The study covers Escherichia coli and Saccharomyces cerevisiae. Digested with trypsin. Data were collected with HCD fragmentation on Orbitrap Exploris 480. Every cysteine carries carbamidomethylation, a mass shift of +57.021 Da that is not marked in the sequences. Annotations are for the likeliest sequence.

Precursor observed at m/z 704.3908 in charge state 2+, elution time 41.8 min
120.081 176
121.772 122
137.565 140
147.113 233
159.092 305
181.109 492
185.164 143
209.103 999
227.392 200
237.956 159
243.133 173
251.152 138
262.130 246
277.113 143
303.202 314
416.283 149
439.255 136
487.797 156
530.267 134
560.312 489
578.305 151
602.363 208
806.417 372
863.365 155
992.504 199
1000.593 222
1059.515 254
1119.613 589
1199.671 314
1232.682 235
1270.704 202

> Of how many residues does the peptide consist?
It contains 13 residues.

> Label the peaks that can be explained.
147.11 y1 +K; 303.20 y3 +GV; 416.28 y4 +L; 602.36 y5 +W; 1000.59 y9; 1199.67 y11 +AQ; 1270.70 y12 +A; 209.10 b2 +HA; 578.31 b6; 806.42 b8 +ID; 992.50 b9 +W; 262.13 b3-18; 181.11 a2; 159.09 imm(W)

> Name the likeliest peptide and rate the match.
HAAQGIIDWLGVK
Certainty: confident, 99%
Alternatives: none

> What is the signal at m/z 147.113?
That peak, m/z 147.113, is y1: the last residue (K), charge 1+.

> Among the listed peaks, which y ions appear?
y1, y3, y4, y5, y9, y11 and y12.

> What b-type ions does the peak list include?
b2, b6, b8 and b9.